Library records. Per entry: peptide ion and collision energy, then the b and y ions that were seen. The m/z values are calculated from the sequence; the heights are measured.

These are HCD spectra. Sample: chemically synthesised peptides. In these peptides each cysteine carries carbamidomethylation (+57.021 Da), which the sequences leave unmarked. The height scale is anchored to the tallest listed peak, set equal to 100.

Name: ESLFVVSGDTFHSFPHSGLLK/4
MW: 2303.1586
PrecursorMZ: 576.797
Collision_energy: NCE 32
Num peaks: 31
147.113 10 y1
217.082 11 b2
251.154 1 y7+++
260.197 6 y2
330.166 8 b3
373.281 1 y3
376.227 6 y7++
430.302 5 y4
457.579 2 y12+++
477.234 5 b4
493.277 2 y9++
495.921 2 y13+++
514.928 10 y14+++
517.334 10 y5
543.939 28 y15+++
561.806 17 y10++
576.962 11 y16+++
635.341 7 y11++
654.393 5 y6
685.864 11 y12++
743.378 8 y13++
751.446 21 y7
771.889 35 y14++
815.405 100 y15++
864.939 36 y16++
898.515 7 y8
914.473 6 y17++
985.547 13 y9
988.007 1 y18++
1122.605 8 y10
1269.674 1 y11

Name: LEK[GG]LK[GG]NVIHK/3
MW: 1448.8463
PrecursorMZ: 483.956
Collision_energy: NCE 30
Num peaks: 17
147.113 34 y1
243.134 46 b2
284.172 77 y2
397.256 43 y3
420.751 11 b5++
426.756 32 y6++
483.298 27 y7++
485.272 36 b3
496.324 25 y4
598.356 31 b4
604.367 100 y8++
610.367 83 y5
652.378 9 b9++
668.888 81 y9++
852.505 26 y6
965.589 16 y7
1053.605 10 b7

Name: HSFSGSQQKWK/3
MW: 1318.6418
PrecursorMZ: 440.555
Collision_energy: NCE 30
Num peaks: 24
147.113 57 y1
225.098 95 b2
295.176 3 y4++
302.130 14 b6++
333.192 100 y2
366.159 3 b7++
372.167 36 b3
402.722 14 y6++
431.233 10 y7++
459.199 29 b4
461.287 46 y3
474.749 36 y8++
516.220 89 b5
548.283 28 y9++
587.275 15 b10++
589.346 44 y4
591.799 42 y10++
603.252 43 b6
717.404 22 y5
731.311 20 b7
804.436 14 y6
859.369 21 b8
861.458 26 y7
948.490 47 y8

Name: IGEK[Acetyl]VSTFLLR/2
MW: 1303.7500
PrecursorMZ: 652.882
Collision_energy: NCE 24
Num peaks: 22
171.113 5 b2
175.119 12 y1
288.203 9 y2
300.155 13 b3
401.287 8 y3
470.261 35 b4
503.308 14 y8++
548.355 10 y4
567.830 22 y9++
569.329 35 b5
596.340 25 y10++
649.403 15 y5
656.361 4 b6
736.435 100 y6
757.409 2 b7
835.504 61 y7
904.477 3 b8
1005.609 20 y8
1017.562 4 b9
1130.646 5 b10
1134.652 4 y9
1191.673 14 y10

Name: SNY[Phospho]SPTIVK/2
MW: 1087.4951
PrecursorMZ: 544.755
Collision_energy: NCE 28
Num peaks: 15
147.113 28 y1
202.082 48 b2
246.181 33 y2
359.265 13 y3
445.112 36 b3
460.313 6 y4
501.239 25 y8++
532.144 10 b4
557.366 61 y5
644.398 59 y6
730.244 5 b6
843.328 7 b7
887.427 100 y7
942.397 3 b8
1001.470 5 y8

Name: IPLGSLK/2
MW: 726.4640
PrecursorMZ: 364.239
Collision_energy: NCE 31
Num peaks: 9
147.113 18 y1
211.144 18 b2
260.197 8 y2
307.697 100 y6++
347.229 7 y3
404.250 51 y4
468.282 7 b5
517.334 57 y5
614.387 77 y6

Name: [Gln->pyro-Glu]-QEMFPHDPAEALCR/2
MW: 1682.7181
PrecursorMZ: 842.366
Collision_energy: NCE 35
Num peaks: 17
175.119 7 y1
335.150 2 y2
372.122 15 b3
448.234 2 y3
519.191 3 b4
519.271 10 y4
534.748 12 y9++
583.275 18 y10++
648.313 3 y5
656.809 1 y11++
719.350 2 y6
753.302 4 b6
816.403 100 y7
868.329 7 b7
931.430 22 y8
1068.489 9 y9
1165.542 22 y10

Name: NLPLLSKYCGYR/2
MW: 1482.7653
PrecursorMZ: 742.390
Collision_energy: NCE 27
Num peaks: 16
175.119 2 y1
228.134 7 b2
325.187 4 b3
438.271 3 b4
523.758 3 y8++
551.355 2 b5
555.234 2 y4
580.300 2 y9++
628.826 100 y10++
685.368 4 y11++
718.298 7 y5
846.393 4 y6
933.425 13 y7
1046.509 7 y8
1159.593 3 y9
1256.646 21 y10